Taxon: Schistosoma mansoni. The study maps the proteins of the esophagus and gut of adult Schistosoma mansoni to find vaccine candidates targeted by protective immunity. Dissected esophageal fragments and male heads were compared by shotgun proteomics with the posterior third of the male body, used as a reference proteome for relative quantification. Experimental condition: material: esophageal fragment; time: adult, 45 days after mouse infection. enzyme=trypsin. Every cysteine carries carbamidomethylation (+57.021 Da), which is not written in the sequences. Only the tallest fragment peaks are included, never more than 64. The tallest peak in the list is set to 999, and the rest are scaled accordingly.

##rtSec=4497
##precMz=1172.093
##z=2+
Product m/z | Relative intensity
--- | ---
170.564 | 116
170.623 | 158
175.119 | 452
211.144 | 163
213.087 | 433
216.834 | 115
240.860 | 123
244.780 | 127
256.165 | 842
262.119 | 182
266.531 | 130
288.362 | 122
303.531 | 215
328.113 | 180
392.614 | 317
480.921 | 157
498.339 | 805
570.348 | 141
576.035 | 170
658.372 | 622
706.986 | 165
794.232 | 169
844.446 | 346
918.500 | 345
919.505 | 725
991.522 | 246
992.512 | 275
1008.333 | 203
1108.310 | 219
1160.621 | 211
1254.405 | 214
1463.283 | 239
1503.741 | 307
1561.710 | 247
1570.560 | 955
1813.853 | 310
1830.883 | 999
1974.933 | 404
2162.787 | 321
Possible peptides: {"GVVIGSPTEGNNGGLFWCPLLR": 0.90}
Formula: C105H163N29O30S; Share of listed intensity explained: 44%; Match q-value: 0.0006; Observed mass: 2342.171 Da
Ions assigned: y1 (175.119); int. PL (211.144); b3 (256.165); y4 (498.339); y5 (658.372); y6 (844.446); y7 (991.522); y13 (1503.741); y16-NH3 (1813.853); y16 (1830.883); y18 (1974.933)